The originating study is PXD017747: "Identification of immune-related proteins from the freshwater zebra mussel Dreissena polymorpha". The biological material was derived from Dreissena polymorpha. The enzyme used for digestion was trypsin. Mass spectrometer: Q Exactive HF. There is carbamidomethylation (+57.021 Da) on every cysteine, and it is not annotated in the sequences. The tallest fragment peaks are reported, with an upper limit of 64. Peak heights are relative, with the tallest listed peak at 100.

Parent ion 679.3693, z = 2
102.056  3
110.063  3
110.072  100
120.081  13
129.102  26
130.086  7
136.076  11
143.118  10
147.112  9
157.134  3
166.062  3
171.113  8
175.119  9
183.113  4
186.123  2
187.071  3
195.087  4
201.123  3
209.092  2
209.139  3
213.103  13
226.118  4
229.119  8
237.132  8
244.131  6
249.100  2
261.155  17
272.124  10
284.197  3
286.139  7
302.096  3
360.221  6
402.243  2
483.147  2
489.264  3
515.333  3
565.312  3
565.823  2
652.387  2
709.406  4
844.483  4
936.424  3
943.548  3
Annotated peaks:
| m/z | ion |
|---|---|
| 102.06 | imm. E |
| 129.10 | y1-H2O |
| 130.09 | y1-NH3 |
| 147.11 | y1 |
| 201.12 | a2 |
| 229.12 | b2 |
| 244.13 | y2-NH3 |
| 261.16 | y2 |
| 286.14 | b3 |
| 302.10 | internal DGE |
| 360.22 | y3 |
| 489.26 | y4 |
| 565.31 | y10(2+) |
| 844.48 | y7 |
| 943.55 | y8 |
Candidates:
* LDGEVNKLEVNK, 0.99
Calculated mass: 1356.7249 Da | Precursor mass error: -0.6 ppm | Cleavages seen: 8 of 11 | Residues the ladder does not order: L1-D2, N6-L8